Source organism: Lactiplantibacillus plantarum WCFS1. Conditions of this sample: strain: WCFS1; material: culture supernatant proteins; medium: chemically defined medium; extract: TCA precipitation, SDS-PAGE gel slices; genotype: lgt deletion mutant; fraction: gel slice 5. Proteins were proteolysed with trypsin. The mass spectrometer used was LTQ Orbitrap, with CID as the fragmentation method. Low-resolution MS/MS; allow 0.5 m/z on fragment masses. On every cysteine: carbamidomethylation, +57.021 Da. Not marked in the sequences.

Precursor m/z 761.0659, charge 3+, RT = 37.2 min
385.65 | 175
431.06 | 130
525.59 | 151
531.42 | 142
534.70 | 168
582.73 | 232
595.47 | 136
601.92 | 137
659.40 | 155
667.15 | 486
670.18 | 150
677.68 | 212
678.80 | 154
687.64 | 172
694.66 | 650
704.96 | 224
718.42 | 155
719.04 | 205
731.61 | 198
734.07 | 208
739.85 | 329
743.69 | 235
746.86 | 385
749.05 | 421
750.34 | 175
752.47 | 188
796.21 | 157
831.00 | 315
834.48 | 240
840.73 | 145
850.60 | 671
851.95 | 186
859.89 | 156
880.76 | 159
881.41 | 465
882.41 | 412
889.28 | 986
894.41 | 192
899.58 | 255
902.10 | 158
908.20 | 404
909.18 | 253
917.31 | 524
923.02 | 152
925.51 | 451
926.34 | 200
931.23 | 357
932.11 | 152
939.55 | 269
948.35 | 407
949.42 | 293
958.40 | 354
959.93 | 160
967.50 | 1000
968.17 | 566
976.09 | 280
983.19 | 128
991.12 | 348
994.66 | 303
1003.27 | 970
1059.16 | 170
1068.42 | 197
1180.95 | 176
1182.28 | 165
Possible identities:
1) M[Oxidation]EATATSLKPEVVFDDTVLAK [99%]
PTMs: oxidation on M1
Monoisotopic mass: 2280.1559 Da
Precursor mass error: +8.7 ppm
Share of listed intensity explained: 28%
Bonds covered: 11 of 20
Protein: Stress response regulator gls24 homolog (asp2, F9UMC9)
Residues: 1-21
Taxon: Lactiplantibacillus plantarum
Order not fixed by the main ion series: M1-E2, L8-K9, P10-V13, F14-D16, T17-V18, L19-A20
Peak labels:
385.65 | 175 = ?
431.06 | 130 = b4-H2O
525.59 | 151 = y14^3
531.42 | 142 = y5
534.70 | 168 = ?
582.73 | 232 = ?
595.47 | 136 = ?
601.92 | 137 = ?
659.40 | 155 = ?
667.15 | 486 = y12^2
670.18 | 150 = ?
677.68 | 212 = ?
678.80 | 154 = ?
687.64 | 172 = b13^2
694.66 | 650 = ?
704.96 | 224 = ?
718.42 | 155 = ?
719.04 | 205 = ?
731.61 | 198 = ?
734.07 | 208 = ?
739.85 | 329 = ?
743.69 | 235 = ?
746.86 | 385 = ?
749.05 | 421 = ?
750.34 | 175 = ?
752.47 | 188 = ?
796.21 | 157 = ?
831.00 | 315 = y15^2
834.48 | 240 = ?
840.73 | 145 = ?
850.60 | 671 = ?
851.95 | 186 = ?
859.89 | 156 = ?
880.76 | 159 = ?
881.41 | 465 = y16^2
882.41 | 412 = ?
889.28 | 986 = ?
894.41 | 192 = ?
899.58 | 255 = ?
902.10 | 158 = ?
908.20 | 404 = y8 or y17-H2O^2
909.18 | 253 = ?
917.31 | 524 = y17^2
923.02 | 152 = ?
925.51 | 451 = ?
926.34 | 200 = ?
931.23 | 357 = ?
932.11 | 152 = ?
939.55 | 269 = ?
948.35 | 407 = ?
949.42 | 293 = ?
958.40 | 354 = ?
959.93 | 160 = ?
967.50 | 1000 = y18^2
968.17 | 566 = ?
976.09 | 280 = b18^2
983.19 | 128 = ?
991.12 | 348 = ?
994.66 | 303 = ?
1003.27 | 970 = y19^2
1059.16 | 170 = ?
1068.42 | 197 = b20^2
1180.95 | 176 = ?
1182.28 | 165 = ?